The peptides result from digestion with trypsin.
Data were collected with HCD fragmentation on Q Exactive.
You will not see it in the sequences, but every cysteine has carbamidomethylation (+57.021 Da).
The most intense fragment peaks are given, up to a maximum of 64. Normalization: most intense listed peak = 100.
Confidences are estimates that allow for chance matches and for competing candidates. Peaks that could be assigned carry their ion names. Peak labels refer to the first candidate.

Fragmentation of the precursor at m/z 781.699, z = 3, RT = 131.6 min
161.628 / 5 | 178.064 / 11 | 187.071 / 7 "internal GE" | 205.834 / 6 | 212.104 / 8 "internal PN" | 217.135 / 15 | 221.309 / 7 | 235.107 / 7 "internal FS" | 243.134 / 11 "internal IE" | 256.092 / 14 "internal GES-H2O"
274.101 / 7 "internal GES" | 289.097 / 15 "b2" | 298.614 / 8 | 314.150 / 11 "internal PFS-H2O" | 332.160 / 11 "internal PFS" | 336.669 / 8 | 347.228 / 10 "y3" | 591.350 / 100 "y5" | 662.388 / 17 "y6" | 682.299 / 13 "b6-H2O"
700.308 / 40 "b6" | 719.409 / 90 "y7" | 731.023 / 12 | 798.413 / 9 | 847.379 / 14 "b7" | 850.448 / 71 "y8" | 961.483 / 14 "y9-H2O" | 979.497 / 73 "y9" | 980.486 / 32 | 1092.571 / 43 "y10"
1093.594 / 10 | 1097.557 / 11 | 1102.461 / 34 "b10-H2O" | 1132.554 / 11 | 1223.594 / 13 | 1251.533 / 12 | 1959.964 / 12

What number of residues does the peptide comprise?
Residues: 21.

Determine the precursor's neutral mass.
2342.075 Da, calculated as (m/z − 1.00728) × 3.

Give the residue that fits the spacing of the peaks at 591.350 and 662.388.
Here the gap is 71.038, a match for alanine (A) with its residue mass of 71.037.

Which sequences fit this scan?
CQPNSIFGESMIEMGAPFSLK (99%)

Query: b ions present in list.
b2, b6 and b7.

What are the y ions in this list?
y3, y5, y6, y7, y8, y9 and y10.

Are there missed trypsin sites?
No site was missed.

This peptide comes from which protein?
Prostaglandin G/H synthase 1 (Ptgs1, P22437), residues 514 to 534.